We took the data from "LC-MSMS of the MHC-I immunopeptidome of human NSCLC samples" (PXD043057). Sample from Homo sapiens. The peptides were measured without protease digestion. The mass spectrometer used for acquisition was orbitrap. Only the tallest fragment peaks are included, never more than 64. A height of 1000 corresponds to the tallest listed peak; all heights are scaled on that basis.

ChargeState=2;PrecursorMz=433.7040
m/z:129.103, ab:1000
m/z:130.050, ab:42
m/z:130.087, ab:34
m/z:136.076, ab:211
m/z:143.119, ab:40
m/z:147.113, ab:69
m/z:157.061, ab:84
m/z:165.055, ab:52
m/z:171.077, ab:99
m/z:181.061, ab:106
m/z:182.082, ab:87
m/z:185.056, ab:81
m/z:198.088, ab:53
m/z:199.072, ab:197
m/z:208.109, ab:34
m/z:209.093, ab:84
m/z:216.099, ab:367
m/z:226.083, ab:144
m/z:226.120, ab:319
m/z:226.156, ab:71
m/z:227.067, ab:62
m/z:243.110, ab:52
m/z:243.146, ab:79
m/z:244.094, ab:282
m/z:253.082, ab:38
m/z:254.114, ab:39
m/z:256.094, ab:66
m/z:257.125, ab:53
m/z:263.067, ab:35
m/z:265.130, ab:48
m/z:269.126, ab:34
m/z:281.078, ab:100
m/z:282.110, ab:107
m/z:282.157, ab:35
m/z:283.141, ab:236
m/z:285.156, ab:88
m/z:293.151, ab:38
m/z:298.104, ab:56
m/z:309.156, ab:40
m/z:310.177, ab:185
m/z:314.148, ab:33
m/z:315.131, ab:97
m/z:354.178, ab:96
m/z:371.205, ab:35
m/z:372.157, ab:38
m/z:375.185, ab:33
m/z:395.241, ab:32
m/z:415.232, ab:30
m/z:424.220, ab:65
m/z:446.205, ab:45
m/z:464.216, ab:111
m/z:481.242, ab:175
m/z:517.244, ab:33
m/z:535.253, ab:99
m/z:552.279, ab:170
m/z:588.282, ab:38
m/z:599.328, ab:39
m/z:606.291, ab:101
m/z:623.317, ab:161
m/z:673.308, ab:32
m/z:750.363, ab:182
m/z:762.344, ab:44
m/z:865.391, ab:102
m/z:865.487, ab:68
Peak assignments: y(1)+ = 182.082, y(2)+ = 310.177, y(3)+ = 424.220, y(4)+ = 481.242, y(5)+ = 552.279, y(6)+ = 623.317, b(2)+ = 244.094, b(3)+ = 315.131, y(2)-NH3+ = 293.151, y(4)-NH3+ = 464.216, y(5)-NH3+ = 535.253, y(6)-NH3+ = 606.291, b(2)-H2O+ = 226.083, b(2)-NH3+ = 227.067, b(3)-NH3+ = 298.104, a(2)+ = 216.099, int AGN = 243.110, int AAGN = 314.148, int AGNK = 371.205, immonium Y = 136.076
Leading candidate: NEAAGNKY - firm
Modified residues: none
Theoretical neutral mass: 865.3930 Da
Mass error: +0.5 ppm
Intensity explained: 38%
Backbone bonds with an ion: 6 of 7
Protein's organism: Homo sapiens
Precursor neutral mass: 865.393 Da